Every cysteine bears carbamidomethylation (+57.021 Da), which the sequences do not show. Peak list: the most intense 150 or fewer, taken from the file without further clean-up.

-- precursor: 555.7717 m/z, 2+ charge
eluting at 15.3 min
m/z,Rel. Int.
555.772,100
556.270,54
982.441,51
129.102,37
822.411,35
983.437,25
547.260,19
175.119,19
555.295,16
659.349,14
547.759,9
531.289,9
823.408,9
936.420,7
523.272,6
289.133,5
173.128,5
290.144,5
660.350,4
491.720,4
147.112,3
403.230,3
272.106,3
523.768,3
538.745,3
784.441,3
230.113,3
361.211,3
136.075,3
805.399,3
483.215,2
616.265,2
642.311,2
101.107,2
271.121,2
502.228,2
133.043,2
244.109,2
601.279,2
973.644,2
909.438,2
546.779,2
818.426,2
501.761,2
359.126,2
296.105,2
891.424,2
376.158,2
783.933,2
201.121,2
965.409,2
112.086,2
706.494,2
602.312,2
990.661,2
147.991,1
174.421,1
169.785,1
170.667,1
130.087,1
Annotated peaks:
y1 +R	175.119
y2 +D	290.144
y3 +I	403.230
y4 +Q	531.289
y5 +Q	659.349
y6 +Y	822.411
y7 +C	982.441
y7^2+	491.720
b2 +KC	289.133
b7	936.420
y7-NH3	965.409
y7-NH3^2+	483.215
b2-H2O	271.121
b2-NH3	272.106
a1	101.107
parent-NH3^2+	547.260
parent^2+	555.772
imm R-NH3	112.086
imm C(cam)	133.043
imm Y	136.075
parent-NH3^2+ iso1	547.759
parent^2+ iso1	556.270
y5 iso1	660.350
y6 iso1	823.408
y7 iso1	983.437
Call: KCYQQIDR
Confidence: 99%
Lower-ranked matches: none close
Mods: only the fixed ones
Elemental formula: C46H75N15O15S
Explained intensity: 75%
Backbone bonds with an ion: 7 of 7
Observed mass: 1109.529 Da
Order not shown by the fragments: none

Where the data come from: The fragmentation method was HCD. Origin: chemical peptide synthesis.